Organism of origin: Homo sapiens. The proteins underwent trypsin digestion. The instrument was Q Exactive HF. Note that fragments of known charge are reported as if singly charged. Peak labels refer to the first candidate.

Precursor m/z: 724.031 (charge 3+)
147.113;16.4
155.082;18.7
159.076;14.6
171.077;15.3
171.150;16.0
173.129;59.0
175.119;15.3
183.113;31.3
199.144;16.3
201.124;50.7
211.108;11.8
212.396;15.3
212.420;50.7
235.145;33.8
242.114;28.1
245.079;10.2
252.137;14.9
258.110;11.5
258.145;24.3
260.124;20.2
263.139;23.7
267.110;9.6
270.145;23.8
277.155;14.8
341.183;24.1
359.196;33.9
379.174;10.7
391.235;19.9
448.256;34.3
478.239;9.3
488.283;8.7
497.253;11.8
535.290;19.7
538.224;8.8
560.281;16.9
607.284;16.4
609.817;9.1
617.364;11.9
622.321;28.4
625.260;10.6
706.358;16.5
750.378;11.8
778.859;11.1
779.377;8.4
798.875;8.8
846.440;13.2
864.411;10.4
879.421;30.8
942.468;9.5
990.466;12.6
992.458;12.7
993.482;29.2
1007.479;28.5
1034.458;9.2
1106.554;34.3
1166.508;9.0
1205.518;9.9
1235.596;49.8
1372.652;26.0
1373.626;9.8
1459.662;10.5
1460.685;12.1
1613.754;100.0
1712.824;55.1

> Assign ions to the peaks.
y1 +K 147.113
y3 +PF 391.235
y4 +G 448.256
y5 +S 535.290
y6 +S 622.321
y7 +Q 750.378
y8 +E 879.421
y9 +Q 1007.479
y10 +V 1106.554
y11 +E 1235.596
y12 +H 1372.652
y15 +GPS 1613.754
y16 +V 1712.824
b2 +VT 201.124
b4 +SA 359.196
y2-NH3 277.155
y15-NH3^2+ 798.875
b2-H2O 183.113
b3-H2O 270.145
b4-H2O 341.183
a2 173.129
GP internal 155.082
SA internal 159.076
VV-CO internal 171.150
VV internal 199.144
GPS internal 242.114
QE internal 258.110
SAV internal 258.145
TSA internal 260.124
HE internal 267.110
GPSH internal 379.174

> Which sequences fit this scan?
VTSAVVGPSHEVQEQSSGPFK
P(correct): 99%

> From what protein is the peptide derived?
Glutamine and serine-rich protein 1 (QSER1, Q2KHR3), residues 958 to 978.

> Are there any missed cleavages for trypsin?
The peptide contains none.